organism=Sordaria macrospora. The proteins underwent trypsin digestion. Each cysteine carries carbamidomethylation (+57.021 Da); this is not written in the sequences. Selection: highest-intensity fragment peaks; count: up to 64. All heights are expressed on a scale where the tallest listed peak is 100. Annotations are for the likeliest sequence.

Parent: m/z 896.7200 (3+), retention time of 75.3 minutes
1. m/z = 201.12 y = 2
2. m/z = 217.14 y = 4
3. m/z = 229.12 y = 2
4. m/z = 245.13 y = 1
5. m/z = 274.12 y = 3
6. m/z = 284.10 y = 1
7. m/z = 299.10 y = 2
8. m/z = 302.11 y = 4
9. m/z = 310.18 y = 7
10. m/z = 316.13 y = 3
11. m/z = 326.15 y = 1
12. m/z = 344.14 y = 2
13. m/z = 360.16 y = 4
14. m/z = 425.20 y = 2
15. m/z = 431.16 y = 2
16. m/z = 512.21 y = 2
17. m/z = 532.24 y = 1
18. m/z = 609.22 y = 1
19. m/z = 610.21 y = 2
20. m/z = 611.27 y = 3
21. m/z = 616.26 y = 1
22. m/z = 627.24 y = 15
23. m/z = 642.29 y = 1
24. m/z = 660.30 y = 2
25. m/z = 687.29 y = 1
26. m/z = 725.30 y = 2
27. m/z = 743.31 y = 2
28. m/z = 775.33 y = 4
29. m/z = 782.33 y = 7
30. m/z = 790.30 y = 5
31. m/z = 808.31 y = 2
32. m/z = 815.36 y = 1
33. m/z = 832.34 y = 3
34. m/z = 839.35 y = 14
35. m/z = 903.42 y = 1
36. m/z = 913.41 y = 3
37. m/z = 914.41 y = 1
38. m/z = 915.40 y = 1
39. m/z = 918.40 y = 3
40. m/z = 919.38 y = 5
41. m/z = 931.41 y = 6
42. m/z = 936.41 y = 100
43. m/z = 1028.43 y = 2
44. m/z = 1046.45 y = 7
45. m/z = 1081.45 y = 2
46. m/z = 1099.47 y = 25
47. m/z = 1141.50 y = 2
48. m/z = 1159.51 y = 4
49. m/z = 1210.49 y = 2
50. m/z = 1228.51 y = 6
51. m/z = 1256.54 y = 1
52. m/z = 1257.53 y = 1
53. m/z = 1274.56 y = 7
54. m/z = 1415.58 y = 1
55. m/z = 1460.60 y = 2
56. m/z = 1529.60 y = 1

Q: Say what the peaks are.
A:
| m/z | ion |
|---|---|
| 936.41 | y9 |
| 1099.47 | y10 |
| 839.35 | y8 |
| 310.18 | y2 |
| 1046.45 | b11 |
| 1274.56 | b13 |
| 782.33 | y7 |
| 1228.51 | y11 |
| 931.41 | b10 |
| 919.38 | y9-NH3 |
| 1159.51 | b12 |
| 217.14 | a2 |
| 360.16 | b3 |
| 775.33 | b8 |
| 302.11 | internal-DW |
| 611.27 | y5 |
| 316.13 | internal-WE |
| 918.40 | y9-H2O |
| 832.34 | b9 |
| 913.41 | b10-H2O |
| 274.12 | internal-DW-CO |
| 512.21 | internal-PGGNGE |
| 1141.50 | b12-H2O |
| 1210.49 | y11-H2O |
| 1028.43 | b11-H2O |
| 344.14 | internal-DID |
| 660.30 | b7 |
| 725.30 | y6 |
| 1081.45 | y10-H2O |
| 425.20 | y3 |
| 431.16 | internal-DWE |
| 229.12 | internal-LD |
| 201.12 | internal-LD-CO |
| 245.13 | b2 |
| 1529.60 | y13 |
| 1256.54 | b13-H2O |
| 326.15 | internal-PGGN |
| 532.24 | b5 |
| 642.29 | b7-H2O |
| 903.42 | a10 |

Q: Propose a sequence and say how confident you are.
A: MLDATGADGVDIDWEYPGGNGEDYK, 99%